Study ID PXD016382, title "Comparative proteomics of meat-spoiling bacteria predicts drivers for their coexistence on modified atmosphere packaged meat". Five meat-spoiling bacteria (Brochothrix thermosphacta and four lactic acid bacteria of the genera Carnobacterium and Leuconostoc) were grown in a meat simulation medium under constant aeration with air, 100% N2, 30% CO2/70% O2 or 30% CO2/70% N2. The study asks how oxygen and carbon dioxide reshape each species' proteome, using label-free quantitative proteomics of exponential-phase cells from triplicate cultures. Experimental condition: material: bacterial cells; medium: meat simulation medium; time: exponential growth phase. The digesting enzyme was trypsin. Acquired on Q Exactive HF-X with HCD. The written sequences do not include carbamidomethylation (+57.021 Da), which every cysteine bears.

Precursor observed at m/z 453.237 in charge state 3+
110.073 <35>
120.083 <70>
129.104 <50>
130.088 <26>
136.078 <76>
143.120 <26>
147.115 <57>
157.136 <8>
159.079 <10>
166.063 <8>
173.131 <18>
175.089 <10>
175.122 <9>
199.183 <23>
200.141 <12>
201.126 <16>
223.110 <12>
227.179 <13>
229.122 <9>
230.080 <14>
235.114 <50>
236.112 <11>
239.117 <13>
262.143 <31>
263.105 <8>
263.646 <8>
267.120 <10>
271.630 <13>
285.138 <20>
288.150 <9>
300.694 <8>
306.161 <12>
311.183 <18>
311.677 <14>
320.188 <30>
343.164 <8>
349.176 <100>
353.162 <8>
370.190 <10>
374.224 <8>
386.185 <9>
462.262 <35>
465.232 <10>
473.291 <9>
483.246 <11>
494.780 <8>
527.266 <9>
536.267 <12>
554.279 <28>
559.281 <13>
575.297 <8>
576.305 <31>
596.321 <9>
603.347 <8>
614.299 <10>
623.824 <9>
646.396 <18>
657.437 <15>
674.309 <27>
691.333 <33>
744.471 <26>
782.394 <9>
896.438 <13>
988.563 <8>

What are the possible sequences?
- APHFTLN(deam)NLSDK	near certain, 98%

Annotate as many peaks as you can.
{"110.07": "H immonium", "120.08": "F immonium", "129.10": "y1-H2O", "130.09": "y1-NH3", "147.12": "y1", "173.13": "internal-LS-CO", "175.09": "y3(2+)", "201.13": "internal-LS", "229.12": "internal-LN(deam)", "230.08": "internal-N(deam)N", "262.14": "y2", "285.14": "internal-HF", "288.15": "b3-H2O", "306.16": "b3", "343.16": "internal-LN(deam)N", "349.18": "y3", "386.19": "internal-HFT", "462.26": "y4", "536.27": "b5-H2O", "554.28": "b5", "559.28": "y5-NH3", "576.31": "y5", "674.31": "y6-NH3", "691.33": "y6", "782.39": "b7", "896.44": "b8"}

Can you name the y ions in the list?
y1, y2, y3, y4, y5 and y6.

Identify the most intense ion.
m/z 349.176: y3, the last 3 residues (SDK), charge 1+.

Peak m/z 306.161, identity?
m/z 306.161 is identified as b3, representing the first 3 residues (APH), charge 1+.

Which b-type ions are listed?
b3, b5, b7 and b8.